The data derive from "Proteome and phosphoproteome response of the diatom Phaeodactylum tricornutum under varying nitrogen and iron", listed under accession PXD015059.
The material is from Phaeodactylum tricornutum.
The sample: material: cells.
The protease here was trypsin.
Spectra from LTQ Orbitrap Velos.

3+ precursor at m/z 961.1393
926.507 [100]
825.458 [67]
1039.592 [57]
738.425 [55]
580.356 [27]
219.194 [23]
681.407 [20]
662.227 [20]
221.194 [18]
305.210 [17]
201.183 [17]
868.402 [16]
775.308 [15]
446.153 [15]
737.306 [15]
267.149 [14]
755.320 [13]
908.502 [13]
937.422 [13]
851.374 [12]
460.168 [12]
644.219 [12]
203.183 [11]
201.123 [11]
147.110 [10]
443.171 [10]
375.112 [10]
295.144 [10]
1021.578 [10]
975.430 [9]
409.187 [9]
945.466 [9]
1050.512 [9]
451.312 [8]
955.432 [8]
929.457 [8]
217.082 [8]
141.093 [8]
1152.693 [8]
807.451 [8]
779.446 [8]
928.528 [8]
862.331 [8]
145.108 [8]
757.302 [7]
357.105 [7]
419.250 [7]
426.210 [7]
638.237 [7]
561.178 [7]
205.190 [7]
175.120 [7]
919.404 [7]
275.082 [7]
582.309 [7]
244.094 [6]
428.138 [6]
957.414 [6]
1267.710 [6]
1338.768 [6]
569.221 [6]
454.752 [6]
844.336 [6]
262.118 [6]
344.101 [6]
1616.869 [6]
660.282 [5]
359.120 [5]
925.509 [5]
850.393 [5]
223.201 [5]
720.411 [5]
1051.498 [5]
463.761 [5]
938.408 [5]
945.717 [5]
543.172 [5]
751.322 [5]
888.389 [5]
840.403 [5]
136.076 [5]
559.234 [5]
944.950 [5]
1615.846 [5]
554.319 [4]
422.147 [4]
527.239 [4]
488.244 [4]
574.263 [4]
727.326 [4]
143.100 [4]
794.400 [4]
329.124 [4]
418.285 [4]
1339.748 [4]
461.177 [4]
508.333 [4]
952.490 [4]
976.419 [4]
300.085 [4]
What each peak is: y2 +K(+304.21)E (580.356) | y3 +T (681.407) | y4 +G (738.425) | y5 +S (825.458) | y6 +T (926.507) | y6(2+) (463.761) | y7 +L (1039.592) | y8 +I (1152.693) | y9 +D (1267.710) | b2 +FF (295.144) | b3 +N (409.187) | b4 +C(+57.02) (569.221) | b6 +SV (755.320) | b7 +L (868.402) | b8 +S (955.432) | y4-18 (720.411) | y5-18 (807.451) | y6-18 (908.502) | y6-18(2+) (454.752) | y7-18 (1021.578) | b5-18 (638.237) | b6-18 (737.306) | b7-18 (850.393) | b7-17 (851.374) | b8-18 (937.422) | b8-17 (938.408) | b9-18 (1050.512) | b9-17 (1051.498) | a2 (267.149) | a6 (727.326) | a7 (840.403) | int. LS (201.123) | int. TD (217.082) | int. DAG (244.094) | int. FN (262.118) | int. NC(+57.02) (275.082) | int. DAGD (359.120) | int. GDSD (375.112) | int. FNC(+57.02) (422.147) | cleaved tag (305.210)
Best candidate: FFNC(+57.02)SVLSITDAGDSDILTSGTK(+304.21)E (confidence 99%)
Modifications: carbamidomethylation on C4 and an iTRAQ 8-plex tag on K23; Calculated mass: 2880.4006 Da; Precursor mass error: -1.6 ppm; Backbone bonds with an ion: 14 of 23; From protein: Ribosomal protein eL8/eL30/eS12/Gadd45 domain-containing protein (PTTT1_LOCUS45542, A0A8J9X7X1); Position in protein: 81-104; Stretches of unproven order: S5-V6, I9-S15, K23-E24